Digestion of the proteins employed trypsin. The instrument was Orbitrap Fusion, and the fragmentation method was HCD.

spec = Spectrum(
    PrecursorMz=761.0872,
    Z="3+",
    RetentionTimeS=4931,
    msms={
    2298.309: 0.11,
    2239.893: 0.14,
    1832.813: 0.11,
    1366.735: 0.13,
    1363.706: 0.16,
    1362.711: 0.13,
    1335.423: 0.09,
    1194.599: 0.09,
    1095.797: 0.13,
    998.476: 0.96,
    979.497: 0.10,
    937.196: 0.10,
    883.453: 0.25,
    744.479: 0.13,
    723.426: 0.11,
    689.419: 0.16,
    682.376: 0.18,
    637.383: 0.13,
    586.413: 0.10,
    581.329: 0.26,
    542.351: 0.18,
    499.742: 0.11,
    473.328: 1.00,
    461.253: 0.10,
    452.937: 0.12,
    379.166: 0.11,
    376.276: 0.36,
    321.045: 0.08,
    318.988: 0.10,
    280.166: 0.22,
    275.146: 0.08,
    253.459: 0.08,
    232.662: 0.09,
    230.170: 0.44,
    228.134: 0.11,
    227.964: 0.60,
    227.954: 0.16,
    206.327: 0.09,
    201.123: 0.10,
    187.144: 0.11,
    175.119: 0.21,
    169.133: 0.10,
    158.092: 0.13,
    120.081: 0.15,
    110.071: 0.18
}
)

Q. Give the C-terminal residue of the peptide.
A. K (lysine).

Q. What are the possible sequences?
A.
1. [TMT6plex]-FGFTSNDPVTLEGTLPK[TMT6plex] | very strong, 99%

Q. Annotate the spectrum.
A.
mz,ion
376.276,y1
473.328,y2
586.413,y3
744.479,y5
581.329,b3
682.376,b4
883.453,b6
998.476,b7
1194.599,b9
201.123,int(VT)
120.081,imm. F
230.170,intact tag

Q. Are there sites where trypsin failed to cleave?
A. No missed cleavages.

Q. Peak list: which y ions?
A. y1, y2, y3 and y5.

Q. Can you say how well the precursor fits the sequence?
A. Theory gives m/z 761.0875; the error is then -0.4 ppm.